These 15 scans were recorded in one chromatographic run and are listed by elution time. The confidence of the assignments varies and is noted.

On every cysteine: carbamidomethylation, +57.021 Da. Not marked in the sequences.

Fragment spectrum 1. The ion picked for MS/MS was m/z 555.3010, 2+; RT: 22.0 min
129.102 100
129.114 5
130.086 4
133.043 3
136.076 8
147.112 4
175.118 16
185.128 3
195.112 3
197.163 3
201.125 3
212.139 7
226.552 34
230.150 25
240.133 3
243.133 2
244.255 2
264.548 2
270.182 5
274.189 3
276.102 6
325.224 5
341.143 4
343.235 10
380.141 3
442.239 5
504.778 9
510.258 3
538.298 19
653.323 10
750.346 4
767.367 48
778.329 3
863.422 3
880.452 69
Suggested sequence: TKINDYTVR
Certainty: 0.99
Mods: none
Bond coverage: 7 of 8
Protein match: Peptide ABC transporter substrate-binding protein (CBS1_06675, A0ABX5QSF3)
Measured neutral mass: 1108.587 Da
Termini: one end was not made by the enzyme
Interpreted peaks:
y1 175.12
y2 274.19
y4 538.30
y5 653.32
y6 767.37
y7 880.45
y8^2 504.78
b2 230.15
b3 343.24
y6-NH3 750.35
y7-NH3 863.42
b2-H2O 212.14
b3-H2O 325.22
internal-TV 201.13
Imm-R 129.11
Imm-Y 136.08

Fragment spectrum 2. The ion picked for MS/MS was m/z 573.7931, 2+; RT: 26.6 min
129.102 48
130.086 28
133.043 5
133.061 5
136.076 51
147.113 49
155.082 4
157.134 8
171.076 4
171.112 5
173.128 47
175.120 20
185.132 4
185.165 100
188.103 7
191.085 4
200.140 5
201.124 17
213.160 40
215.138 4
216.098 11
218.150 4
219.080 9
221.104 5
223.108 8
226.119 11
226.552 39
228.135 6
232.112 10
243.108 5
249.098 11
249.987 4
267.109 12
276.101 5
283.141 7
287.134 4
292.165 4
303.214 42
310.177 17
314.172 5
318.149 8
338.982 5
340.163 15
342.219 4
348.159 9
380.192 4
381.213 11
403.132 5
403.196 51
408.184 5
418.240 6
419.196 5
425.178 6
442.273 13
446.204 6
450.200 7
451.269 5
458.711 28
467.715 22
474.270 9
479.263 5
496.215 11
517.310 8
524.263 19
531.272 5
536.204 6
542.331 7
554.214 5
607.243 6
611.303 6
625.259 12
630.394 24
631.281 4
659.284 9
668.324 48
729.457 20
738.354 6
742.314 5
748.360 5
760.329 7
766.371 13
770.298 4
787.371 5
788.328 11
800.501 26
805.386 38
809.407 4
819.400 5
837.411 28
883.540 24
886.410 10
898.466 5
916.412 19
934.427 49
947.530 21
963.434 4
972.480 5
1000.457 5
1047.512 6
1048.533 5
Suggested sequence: VIEHGTEAYK
Certainty: 0.99
Mods: none
Bond coverage: 8 of 9
Protein match: Amidohydrolase (CBS1_09760, A0ABX5QU55)
Measured neutral mass: 1145.572 Da
Termini: one end was not made by the enzyme
Interpreted peaks:
y1 147.11
y2 310.18
y3 381.21
y5 611.30
y6 668.32
y7 805.39
y7^2 403.20
y8 934.43
y8^2 467.72
y9 1047.51
y9^2 524.26
b2 213.16
b4 479.26
b7 766.37
b8 837.41
y1-H2O 129.10
y1-NH3 130.09
y2-H2O 292.17
y7-H2O 787.37
y8-H2O 916.41
y8-H2O^2 458.71
b7-H2O 748.36
b8-H2O 819.40
a2 185.17
a4 451.27
internal-EH-H2O 249.10
internal-EH 267.11
internal-IEH 380.19
internal-EHGT 425.18
Imm-Y 136.08

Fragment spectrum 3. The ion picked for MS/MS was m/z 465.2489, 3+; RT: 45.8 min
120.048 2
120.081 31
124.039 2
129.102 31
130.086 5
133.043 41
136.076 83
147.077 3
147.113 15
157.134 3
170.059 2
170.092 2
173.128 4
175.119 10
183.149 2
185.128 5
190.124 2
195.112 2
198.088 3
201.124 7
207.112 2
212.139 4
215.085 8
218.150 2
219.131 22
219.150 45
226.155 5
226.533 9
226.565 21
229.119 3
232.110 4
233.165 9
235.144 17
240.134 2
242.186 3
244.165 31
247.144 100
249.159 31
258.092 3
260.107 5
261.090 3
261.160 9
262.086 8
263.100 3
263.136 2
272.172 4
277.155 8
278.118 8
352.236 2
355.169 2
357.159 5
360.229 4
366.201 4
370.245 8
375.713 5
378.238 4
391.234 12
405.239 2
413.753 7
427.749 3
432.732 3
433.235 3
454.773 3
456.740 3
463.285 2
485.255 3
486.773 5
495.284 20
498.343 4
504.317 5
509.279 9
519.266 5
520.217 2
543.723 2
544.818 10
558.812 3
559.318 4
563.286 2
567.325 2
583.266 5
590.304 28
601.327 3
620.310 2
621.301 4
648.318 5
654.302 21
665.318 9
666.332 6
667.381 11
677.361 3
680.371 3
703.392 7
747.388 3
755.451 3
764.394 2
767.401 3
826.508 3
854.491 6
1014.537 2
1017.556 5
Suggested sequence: KLQKPCVYVCV
Certainty: 0.75
Runners-up: anything else (0.25)
Measured neutral mass: 1392.725 Da
Interpreted peaks:
y2 278.12
b2 242.19
b3 370.25
b4 498.34
b7 854.49
b7^2 427.75
b8 1017.56
b8^2 509.28
b9^2 558.81
y2-H2O 260.11
b3-H2O 352.24
Imm-C(cam) 133.04
Imm-Y 136.08

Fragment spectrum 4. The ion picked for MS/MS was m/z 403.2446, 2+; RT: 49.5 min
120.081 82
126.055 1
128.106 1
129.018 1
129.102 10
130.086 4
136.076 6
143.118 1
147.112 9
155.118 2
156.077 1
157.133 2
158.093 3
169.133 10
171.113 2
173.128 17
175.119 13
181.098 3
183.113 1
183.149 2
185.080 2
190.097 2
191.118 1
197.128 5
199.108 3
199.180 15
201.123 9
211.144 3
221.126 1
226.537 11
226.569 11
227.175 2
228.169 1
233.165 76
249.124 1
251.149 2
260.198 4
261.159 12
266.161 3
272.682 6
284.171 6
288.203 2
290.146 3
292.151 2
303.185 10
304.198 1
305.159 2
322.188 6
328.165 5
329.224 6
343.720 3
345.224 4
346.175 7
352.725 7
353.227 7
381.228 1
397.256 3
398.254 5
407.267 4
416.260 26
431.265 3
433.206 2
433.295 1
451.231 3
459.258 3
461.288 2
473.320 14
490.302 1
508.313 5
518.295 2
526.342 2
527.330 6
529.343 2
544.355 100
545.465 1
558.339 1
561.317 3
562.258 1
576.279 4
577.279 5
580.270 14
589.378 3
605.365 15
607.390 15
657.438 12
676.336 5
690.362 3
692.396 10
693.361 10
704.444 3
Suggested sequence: ISPTFLK
Certainty: 0.90
Mods: none
Bond coverage: 6 of 6
Protein match: NCS2 family permease (CBS1_10130, A0ABX5QUH0)
Measured neutral mass: 804.475 Da
Termini: one end was not made by the enzyme
Interpreted peaks:
y1 147.11
y2 260.20
y3 407.27
y4 508.31
y5 605.37
y5^2 303.19
y6 692.40
b2 201.12
y1-H2O 129.10
y1-NH3 130.09
y4-H2O 490.30
b2-H2O 183.11
a2 173.13
internal-PTF-H2O 328.17
internal-PTF 346.18
internal-SPTF 433.21
internal-PTFL 459.26
Imm-F 120.08

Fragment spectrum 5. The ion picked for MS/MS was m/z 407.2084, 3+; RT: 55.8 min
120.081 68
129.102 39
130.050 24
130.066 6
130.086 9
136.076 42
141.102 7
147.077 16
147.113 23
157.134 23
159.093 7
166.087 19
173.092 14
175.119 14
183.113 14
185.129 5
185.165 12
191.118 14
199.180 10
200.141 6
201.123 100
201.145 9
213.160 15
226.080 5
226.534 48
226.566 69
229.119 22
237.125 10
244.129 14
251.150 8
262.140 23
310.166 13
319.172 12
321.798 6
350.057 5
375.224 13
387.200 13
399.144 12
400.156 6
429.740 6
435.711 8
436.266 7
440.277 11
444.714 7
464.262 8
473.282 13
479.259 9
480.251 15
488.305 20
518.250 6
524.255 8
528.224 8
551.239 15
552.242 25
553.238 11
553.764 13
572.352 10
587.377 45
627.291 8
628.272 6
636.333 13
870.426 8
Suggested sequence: LAFDHGVKDAF
Certainty: 0.98
Mods: none
Bond coverage: 8 of 10
Protein match: Urocanate hydratase (hutU, A0ABX5QSJ1)
Measured neutral mass: 1218.603 Da
Termini: one end was not made by the enzyme
Interpreted peaks:
y1 166.09
y2 237.13
y4 480.25
y6 636.33
y7^2 387.20
y8^2 444.71
y9^2 518.25
y10^2 553.76
b2 185.13
y8-H2O 870.43
y8-H2O^2 435.71
a2 157.13
Imm-F 120.08

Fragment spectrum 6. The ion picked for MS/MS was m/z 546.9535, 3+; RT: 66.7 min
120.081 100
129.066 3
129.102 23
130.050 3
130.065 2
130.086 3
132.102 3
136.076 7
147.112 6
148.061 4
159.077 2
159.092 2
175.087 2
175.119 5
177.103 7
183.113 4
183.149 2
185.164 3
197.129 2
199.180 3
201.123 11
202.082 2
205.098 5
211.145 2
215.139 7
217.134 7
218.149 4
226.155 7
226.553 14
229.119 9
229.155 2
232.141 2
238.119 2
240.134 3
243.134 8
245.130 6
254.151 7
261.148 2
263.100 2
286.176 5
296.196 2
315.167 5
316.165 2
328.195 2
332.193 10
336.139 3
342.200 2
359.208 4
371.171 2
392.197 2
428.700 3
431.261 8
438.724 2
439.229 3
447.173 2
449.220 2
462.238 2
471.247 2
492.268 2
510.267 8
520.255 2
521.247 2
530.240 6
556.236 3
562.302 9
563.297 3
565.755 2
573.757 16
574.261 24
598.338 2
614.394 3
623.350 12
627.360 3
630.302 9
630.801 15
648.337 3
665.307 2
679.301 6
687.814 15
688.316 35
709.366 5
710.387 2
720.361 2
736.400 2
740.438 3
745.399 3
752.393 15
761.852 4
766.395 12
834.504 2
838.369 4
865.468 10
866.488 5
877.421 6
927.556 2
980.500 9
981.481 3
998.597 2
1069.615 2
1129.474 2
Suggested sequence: PKPFFGAQGFMVNAK
Certainty: 0.99
Mods: none
Bond coverage: 9 of 14
Protein match: Maltose ABC transporter substrate-binding protein (CBS1_02385, A0ABX5QQG3)
Measured neutral mass: 1637.839 Da
Termini: one end was not made by the enzyme
Interpreted peaks:
y1 147.11
y2 218.15
y3 332.19
y4 431.26
y5 562.30
y6 709.37
y7 766.40
b2 226.16
b7 745.40
y1-H2O 129.10
y1-NH3 130.09
y2-NH3 201.12
y3-NH3 315.17
y8-NH3 877.42
internal-GFM 336.14
internal-PFF 392.20
internal-PFFG 449.22
internal-PFFGA 520.26
Imm-F 120.08

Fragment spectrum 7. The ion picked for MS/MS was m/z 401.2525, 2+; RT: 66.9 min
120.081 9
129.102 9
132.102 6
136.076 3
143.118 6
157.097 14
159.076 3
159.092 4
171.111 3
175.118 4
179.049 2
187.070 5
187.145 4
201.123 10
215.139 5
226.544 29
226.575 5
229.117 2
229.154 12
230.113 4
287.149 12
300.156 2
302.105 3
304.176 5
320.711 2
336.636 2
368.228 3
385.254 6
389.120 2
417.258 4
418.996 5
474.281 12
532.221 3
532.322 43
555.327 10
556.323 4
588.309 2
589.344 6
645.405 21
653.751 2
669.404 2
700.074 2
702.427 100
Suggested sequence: VGLFRPI
Certainty: 0.99
Mods: none
Bond coverage: 6 of 6
Protein match: 3-methyl-2-oxobutanoate dehydrogenase subunit VorB (CBS1_01015, A0ABX5QPV0)
Measured neutral mass: 800.490 Da
Termini: one end was not made by the enzyme
Interpreted peaks:
y1 132.10
y2 229.15
y3 385.25
y4 532.32
y5 645.41
y6 702.43
b2 157.10
y3-NH3 368.23
b5-NH3 556.32
a2 129.10
internal-GL-CO 143.12
internal-GL 171.11
internal-FR 304.18
internal-LFR 417.26
internal-GLFR 474.28
Imm-F 120.08

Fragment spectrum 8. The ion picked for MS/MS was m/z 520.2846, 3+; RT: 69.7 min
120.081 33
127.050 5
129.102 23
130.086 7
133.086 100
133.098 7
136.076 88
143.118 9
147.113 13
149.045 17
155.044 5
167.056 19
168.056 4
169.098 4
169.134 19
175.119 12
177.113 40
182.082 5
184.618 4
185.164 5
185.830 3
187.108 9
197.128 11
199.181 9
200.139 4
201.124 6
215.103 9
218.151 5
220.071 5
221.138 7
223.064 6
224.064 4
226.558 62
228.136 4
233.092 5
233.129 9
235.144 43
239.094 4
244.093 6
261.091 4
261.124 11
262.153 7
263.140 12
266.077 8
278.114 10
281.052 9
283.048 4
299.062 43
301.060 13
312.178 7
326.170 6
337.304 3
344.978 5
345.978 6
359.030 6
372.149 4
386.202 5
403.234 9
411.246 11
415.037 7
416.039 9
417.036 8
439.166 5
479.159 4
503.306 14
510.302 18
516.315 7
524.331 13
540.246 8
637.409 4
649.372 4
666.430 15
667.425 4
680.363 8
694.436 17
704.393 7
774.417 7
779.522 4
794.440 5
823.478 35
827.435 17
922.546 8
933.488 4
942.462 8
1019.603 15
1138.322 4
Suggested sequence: YVYNPVEGIIVHR
Certainty: 0.99
Mods: none
Bond coverage: 10 of 12
Protein match: Alanine--tRNA ligase (alaS, A0AAE5XBR6)
Measured neutral mass: 1557.832 Da
Termini: one end was not made by the enzyme
Interpreted peaks:
y1 175.12
y2 312.18
y3 411.25
y4 524.33
y5 637.41
y6 694.44
y7 823.48
y8 922.55
y9 1019.60
y9^2 510.30
b2 263.14
b4 540.25
y7-H2O^2 403.23
a2 235.14
internal-PVE 326.17
Imm-Y 136.08

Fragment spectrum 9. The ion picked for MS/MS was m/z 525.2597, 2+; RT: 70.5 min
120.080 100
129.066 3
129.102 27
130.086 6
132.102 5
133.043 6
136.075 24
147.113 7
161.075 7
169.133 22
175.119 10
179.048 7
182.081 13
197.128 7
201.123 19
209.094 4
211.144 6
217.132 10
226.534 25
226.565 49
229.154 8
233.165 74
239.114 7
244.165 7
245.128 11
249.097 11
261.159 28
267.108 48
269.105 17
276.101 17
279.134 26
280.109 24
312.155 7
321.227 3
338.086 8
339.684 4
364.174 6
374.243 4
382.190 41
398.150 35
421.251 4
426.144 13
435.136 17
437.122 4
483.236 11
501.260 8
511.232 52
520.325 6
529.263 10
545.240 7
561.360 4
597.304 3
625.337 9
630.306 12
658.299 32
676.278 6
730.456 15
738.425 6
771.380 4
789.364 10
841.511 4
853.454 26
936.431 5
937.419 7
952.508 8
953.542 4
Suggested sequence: IFLMHEPY
Certainty: 0.80
Runners-up: anything else (0.20)
Measured neutral mass: 1048.505 Da
Interpreted peaks:
y1 182.08
y2 279.13
y4 545.24
y5 676.28
y6 789.36
y7 936.43
b2 261.16
b3 374.24
b6 771.38
a2 233.17
internal-LMH 382.19
internal-MHE 398.15
internal-LMHE 511.23
internal-FLMH 529.26
Imm-F 120.08
Imm-Y 136.08

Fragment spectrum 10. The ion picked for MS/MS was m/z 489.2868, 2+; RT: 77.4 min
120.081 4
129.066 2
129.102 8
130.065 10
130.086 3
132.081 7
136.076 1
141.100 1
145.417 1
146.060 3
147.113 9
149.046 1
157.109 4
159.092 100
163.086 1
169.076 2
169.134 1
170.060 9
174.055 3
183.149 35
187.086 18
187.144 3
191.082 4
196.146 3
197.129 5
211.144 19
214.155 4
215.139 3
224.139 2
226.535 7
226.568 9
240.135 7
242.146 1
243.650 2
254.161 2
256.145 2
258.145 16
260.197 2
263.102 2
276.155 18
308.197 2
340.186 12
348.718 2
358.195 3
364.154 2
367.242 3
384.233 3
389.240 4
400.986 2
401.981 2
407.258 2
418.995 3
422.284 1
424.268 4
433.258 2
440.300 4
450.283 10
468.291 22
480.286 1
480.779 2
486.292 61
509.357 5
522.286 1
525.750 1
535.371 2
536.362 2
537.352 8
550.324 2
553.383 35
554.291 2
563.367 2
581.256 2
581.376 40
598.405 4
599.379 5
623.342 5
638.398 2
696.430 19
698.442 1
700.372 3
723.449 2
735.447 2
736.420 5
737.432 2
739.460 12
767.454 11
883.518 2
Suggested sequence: QILTDFLK
Certainty: 0.85
Runners-up: anything else (0.15)
Mods: none
Bond coverage: 6 of 7
Protein match: GTPase (CBS1_02390, A0ABX5QQP5)
Measured neutral mass: 976.559 Da
Termini: one end was not made by the enzyme
Interpreted peaks:
y1 147.11
y2 260.20
y3 407.26
y4 522.29
y5 623.34
y6 736.42
b2 242.15
y1-H2O 129.10
y1-NH3 130.09
b2-H2O 224.14
b5-NH3 554.29
b6-H2O 700.37
a2 214.16
precursor-H2O^2 480.29
precursor-NH3^2 480.78
Imm-F 120.08

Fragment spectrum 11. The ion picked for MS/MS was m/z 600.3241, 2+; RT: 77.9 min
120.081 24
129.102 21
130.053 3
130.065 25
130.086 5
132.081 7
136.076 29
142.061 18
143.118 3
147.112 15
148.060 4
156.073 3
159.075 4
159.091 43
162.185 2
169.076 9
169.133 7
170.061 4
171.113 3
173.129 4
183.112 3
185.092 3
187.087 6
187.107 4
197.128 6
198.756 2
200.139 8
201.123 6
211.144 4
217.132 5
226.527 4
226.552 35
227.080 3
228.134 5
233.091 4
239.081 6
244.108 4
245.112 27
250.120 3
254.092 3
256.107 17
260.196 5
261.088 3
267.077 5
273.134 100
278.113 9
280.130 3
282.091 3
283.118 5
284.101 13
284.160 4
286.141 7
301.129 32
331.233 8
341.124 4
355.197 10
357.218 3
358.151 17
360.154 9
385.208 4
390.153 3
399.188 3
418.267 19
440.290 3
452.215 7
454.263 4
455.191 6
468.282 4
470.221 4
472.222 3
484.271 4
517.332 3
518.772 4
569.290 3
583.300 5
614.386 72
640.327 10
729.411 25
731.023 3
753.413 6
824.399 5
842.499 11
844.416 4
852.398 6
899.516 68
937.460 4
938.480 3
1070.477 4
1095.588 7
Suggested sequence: NWGIDPVSALK
Certainty: 0.99
Mods: none
Bond coverage: 9 of 10
Protein match: 2-oxoglutarate oxidoreductase (CBS1_01010, A0ABX5QQN8)
Measured neutral mass: 1198.634 Da
Termini: one end was not made by the enzyme
Interpreted peaks:
y1 147.11
y2 260.20
y3 331.23
y4 418.27
y5 517.33
y6 614.39
y7 729.41
y8 842.50
y9 899.52
b2 301.13
b3 358.15
y1-H2O 129.10
y1-NH3 130.09
b2-H2O 283.12
b2-NH3 284.10
b3-NH3 341.12
a2 273.13
internal-GI-CO 143.12
internal-SA 159.08
internal-PV-CO 169.13
internal-GI 171.11
internal-VS 187.11
internal-PV 197.13
internal-WG 244.11
internal-PVS 284.16
internal-GID 286.14
internal-PVSA 355.20
internal-DPVS 399.19
internal-PVSAL 468.28
Imm-W 159.09

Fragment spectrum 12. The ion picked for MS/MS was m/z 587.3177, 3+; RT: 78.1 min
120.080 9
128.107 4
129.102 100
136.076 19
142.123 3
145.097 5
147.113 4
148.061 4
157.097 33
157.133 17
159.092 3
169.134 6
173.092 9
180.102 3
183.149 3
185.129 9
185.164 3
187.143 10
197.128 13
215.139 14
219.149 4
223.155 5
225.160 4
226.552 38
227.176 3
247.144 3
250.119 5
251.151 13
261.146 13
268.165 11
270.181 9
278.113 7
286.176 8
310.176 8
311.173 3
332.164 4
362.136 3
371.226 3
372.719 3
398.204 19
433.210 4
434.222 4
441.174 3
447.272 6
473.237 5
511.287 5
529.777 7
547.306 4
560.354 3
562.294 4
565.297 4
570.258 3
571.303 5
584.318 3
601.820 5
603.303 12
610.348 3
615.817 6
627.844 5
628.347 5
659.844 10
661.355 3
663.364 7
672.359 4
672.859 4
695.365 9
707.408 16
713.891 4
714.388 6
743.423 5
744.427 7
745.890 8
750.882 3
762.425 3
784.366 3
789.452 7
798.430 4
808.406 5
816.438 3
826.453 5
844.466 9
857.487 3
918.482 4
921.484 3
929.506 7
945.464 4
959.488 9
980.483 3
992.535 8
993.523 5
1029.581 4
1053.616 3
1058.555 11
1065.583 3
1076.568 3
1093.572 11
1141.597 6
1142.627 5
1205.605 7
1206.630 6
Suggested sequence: GVLTAIM[+15.9949]VDHPVIHLE
Certainty: 0.99
Mods: oxidation on M7
Bond coverage: 14 of 15
Protein match: Amidohydrolase (CBS1_09760, A0ABX5QU55)
Measured neutral mass: 1758.931 Da
Termini: one end was not made by the enzyme
Interpreted peaks:
y1 148.06
y2 261.15
y3 398.20
y4 511.29
y5 610.35
y6 707.41
y7 844.47
y8 959.49
y9 1058.56
y9^2 529.78
y10 1205.61
y10^2 603.30
y11^2 659.84
y12^2 695.37
y13^2 745.89
b2 157.10
b3 270.18
b4 371.23
y4-H2O^2 247.14
y7-H2O 826.45
y10-CH4SO 1141.60
y10-CH4SO^2 571.30
y11-CH4SO^2 627.84
y12-CH4SO^2 663.36
y13-CH4SO^2 713.89
b13-H2O^2 672.86
a2 129.10
internal-LTA-H2O 268.17
internal-LTA 286.18
internal-AIM[+15.9949] 332.16
internal-M[+15.9949]VD 362.14
internal-TAIM[+15.9949] 433.21
internal-HPVI 447.27
internal-PVIHL 560.35
y11-CH4SO^2+i 628.35
y13-CH4SO^2+i 714.39

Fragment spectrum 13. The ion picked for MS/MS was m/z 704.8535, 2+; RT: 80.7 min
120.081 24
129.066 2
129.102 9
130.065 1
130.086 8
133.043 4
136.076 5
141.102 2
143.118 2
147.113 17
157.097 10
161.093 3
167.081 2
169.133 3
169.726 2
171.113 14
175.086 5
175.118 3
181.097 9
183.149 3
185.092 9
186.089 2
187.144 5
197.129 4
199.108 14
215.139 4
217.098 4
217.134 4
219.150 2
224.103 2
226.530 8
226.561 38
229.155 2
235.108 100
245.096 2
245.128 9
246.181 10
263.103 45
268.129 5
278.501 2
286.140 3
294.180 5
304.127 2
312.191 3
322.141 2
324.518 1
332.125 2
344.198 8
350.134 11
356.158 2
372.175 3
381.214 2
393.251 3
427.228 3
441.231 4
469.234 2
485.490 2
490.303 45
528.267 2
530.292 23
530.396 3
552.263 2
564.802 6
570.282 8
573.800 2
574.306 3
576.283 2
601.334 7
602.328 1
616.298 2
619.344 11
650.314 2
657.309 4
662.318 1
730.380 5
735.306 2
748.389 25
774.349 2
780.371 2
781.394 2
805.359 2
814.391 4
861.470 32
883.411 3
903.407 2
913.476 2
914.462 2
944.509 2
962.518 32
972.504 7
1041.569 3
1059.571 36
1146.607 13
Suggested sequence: DFSPTLEEPFVK
Certainty: 0.99
Mods: none
Bond coverage: 10 of 11
Protein match: Neelaredoxin (CBS1_00150, A0ABX5QUM1)
Measured neutral mass: 1407.692 Da
Termini: one end was not made by the enzyme
Interpreted peaks:
y1 147.11
y2 246.18
y3 393.25
y4 490.30
y5 619.34
y6 748.39
y7 861.47
y8 962.52
y9 1059.57
y9^2 530.29
y10 1146.61
y10^2 573.80
b2 263.10
b3 350.13
y1-H2O 129.10
y1-NH3 130.09
y2-NH3 229.16
y5-H2O 601.33
y6-H2O 730.38
y8-H2O 944.51
y9-H2O 1041.57
y10-H2O^2 564.80
b2-H2O 245.10
b3-H2O 332.13
a2 235.11
a3 322.14
internal-SP-CO 157.10
internal-SP-H2O 167.08
internal-PT-CO 171.11
internal-PT-H2O 181.10
internal-SP 185.09
internal-TL-CO 187.14
internal-TL-H2O 197.13
internal-PT 199.11
internal-TL 215.14
internal-PF-CO 217.13
internal-PF 245.13
internal-SPT-H2O 268.13
internal-SPT 286.14
internal-PTL-H2O 294.18
internal-PTL 312.19
internal-PFV 344.20
internal-LEE 372.18
internal-PTLE 441.23
Imm-F 120.08

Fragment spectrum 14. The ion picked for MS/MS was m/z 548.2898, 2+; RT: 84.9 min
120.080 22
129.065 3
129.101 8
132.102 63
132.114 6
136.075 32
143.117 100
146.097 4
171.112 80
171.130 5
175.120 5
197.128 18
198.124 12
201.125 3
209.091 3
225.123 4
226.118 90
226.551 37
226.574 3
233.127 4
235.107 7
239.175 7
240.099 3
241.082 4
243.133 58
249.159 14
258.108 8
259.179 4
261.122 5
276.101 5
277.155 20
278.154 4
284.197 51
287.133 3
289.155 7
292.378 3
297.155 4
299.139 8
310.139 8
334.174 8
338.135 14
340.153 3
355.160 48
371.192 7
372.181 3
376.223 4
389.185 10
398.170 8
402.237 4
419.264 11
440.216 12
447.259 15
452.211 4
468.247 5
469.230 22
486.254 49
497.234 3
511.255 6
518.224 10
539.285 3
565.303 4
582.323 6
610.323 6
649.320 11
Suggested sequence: AVLYYPQEL
Certainty: 0.98
Mods: none
Bond coverage: 5 of 8
Protein match: Peroxiredoxin (CBS1_06530, A0AAE5XBZ0)
Measured neutral mass: 1094.565 Da
Termini: one end was not made by the enzyme
Interpreted peaks:
y1 132.10
y4 486.25
y5 649.32
b2 171.11
b3 284.20
b4 447.26
b5 610.32
y2-H2O 243.13
y3-H2O 371.19
y4-H2O 468.25
y4-NH3 469.23
a2 143.12
a4 419.26
precursor-H2O^2 539.29
internal-PQ-CO 198.12
internal-PQ 226.12
internal-YP-CO 233.13
internal-QE-H2O 240.10
internal-LY-CO 249.16
internal-QE 258.11
internal-YP 261.12
internal-LY 277.16
internal-PQE 355.16
internal-VLY 376.22
internal-LYY 440.22
internal-YPQE 518.22
Imm-Y 136.08

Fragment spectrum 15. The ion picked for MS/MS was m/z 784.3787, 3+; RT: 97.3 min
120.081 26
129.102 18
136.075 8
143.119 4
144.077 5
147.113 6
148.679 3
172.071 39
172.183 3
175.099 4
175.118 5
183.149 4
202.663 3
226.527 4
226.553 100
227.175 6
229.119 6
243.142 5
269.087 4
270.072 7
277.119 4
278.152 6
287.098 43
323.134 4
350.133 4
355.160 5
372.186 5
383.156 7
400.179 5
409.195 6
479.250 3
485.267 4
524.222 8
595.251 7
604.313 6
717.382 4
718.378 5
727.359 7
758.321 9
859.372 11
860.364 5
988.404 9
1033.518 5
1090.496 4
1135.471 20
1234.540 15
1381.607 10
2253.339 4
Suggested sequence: NGDILVDNKFVFETYADMMK selected as M+1
Certainty: 0.98
Mods: none
Bond coverage: 15 of 19
Protein match: FecR family protein (CBS1_06385, A0ABX5QSA4)
Measured neutral mass: 2350.114 Da (M+1 peak)
Interpreted peaks:
y1 147.11
y2 278.15
y3 409.20
y4 524.22
y5 595.25
y6 758.32
y7 859.37
y8 988.40
y9 1135.47
y10 1234.54
y11 1381.61
b2 172.07
b3 287.10
b4 400.18
b7 727.36
y1-H2O 129.10
b3-H2O 269.09
b3-NH3 270.07
b4-NH3 383.16
a2 144.08
a4 372.19
internal-IL 227.18
internal-DI 229.12
internal-NK 243.14
internal-FE 277.12
internal-YAD 350.13
Imm-F 120.08
Imm-Y 136.08

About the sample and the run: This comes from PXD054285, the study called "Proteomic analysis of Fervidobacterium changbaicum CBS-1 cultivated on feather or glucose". The sample originates from Fervidobacterium changbaicum. Conditions of this sample: strain: CBS-1; genome: CP026721. The peptides result from digestion with trypsin. Note that the instrument was Orbitrap Exploris 480.